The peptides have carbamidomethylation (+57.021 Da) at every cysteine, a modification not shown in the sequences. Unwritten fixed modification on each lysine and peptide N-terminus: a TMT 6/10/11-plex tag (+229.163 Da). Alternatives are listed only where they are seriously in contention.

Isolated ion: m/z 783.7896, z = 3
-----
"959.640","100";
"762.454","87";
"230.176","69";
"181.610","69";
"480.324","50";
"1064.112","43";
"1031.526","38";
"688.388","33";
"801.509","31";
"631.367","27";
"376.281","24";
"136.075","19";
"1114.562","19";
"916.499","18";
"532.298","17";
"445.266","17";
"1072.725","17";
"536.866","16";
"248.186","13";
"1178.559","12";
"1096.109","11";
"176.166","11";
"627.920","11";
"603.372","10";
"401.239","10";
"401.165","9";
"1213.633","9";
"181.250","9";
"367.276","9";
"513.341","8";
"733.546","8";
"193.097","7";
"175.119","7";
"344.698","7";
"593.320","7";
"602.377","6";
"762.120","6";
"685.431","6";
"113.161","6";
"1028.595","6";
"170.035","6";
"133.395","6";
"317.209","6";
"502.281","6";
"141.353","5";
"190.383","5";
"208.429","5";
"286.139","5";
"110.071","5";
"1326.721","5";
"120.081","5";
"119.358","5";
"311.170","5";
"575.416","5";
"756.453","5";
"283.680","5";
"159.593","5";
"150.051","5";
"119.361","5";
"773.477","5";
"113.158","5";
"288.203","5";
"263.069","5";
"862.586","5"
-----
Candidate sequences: {"SGASVGIDDM[+15.9949]VIPEKK": "very strong, 99%"}
Modifications: oxidation on M10; Theoretical neutral mass: 2348.3230 Da; Backbone bonds with an ion: 13 of 15; Source protein: DNA-directed RNA polymerase subunit beta' (rpoC, P0A8T8); Residues whose order the peaks leave open: G2-A3, I7-D8
Fragment ions:
376.28	y_1 +K
733.55	y_2 +K
367.28	y_2(2+)
862.59	y_3 +E
959.64	y_4 +P
480.32	y_4(2+)
1072.73	y_5 +I
536.87	y_5(2+)
317.21	b_1 +S
445.27	b_3 +GA
532.30	b_4 +S
631.37	b_5 +V
688.39	b_6 +G
916.50	b_8 +ID
1031.53	b_9 +D
1178.56	b_10 +M[+15.9949]
1213.63	b_11-CH4SO
1326.72	b_12-CH4SO
603.37	a_5
762.45	precursor-CH4SO(3+)

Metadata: Sample organism: Escherichia coli. Conditions of this sample: strain: DH5-alpha; material: cell lysate digest; medium: LB broth. The protease here was trypsin. Acquired on Orbitrap Fusion with HCD.